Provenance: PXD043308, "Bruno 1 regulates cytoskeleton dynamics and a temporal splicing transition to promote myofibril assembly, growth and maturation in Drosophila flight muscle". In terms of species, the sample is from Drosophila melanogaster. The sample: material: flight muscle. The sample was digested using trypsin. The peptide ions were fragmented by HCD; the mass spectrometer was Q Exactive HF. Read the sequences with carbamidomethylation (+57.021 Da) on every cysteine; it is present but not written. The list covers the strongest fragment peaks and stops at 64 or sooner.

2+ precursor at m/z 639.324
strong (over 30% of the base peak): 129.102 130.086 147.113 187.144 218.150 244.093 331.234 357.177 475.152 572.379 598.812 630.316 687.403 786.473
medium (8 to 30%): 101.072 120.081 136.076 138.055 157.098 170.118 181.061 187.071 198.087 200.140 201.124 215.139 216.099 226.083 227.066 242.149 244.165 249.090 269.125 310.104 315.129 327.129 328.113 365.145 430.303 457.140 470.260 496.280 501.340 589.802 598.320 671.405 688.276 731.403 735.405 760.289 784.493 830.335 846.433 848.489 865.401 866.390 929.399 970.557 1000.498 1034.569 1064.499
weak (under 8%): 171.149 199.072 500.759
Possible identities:
#1 QDTM(ox)VDAAVLAK 0.99
Mods: oxidation on M4
Monoisotopic mass: 1276.6333 Da
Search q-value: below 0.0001
Measured neutral mass: 1276.633 Da
Marked peaks:
- 687.40: y7+
- 218.15: y2+
- 147.11: y1+
- 129.10: y1-H2O+
- 244.09: b2+
- 786.47: y8+
- 331.23: y3+
- 130.09: y1-NH3+
- 475.15: b4-NH3+
- 572.38: y6+
- 357.18: VDAA internal
- 630.32: prec-H2O++
- 101.07: a1+
- 929.40: b9-H2O+
- 830.34: b8-H2O+
- 328.11: b3-NH3+
- 226.08: b2-H2O+
- 430.30: y4+
- 200.14: y2-H2O+
- 501.34: y5+
- 187.07: DA internal
- 242.15: AAV internal
- 227.07: b2-NH3+
- 216.10: a2+
- 970.56: y10-CH4SO+
- 201.12: y2-NH3+
- 249.09: TM(ox) internal
- 327.13: b3-H2O+
- 760.29: b7-NH3+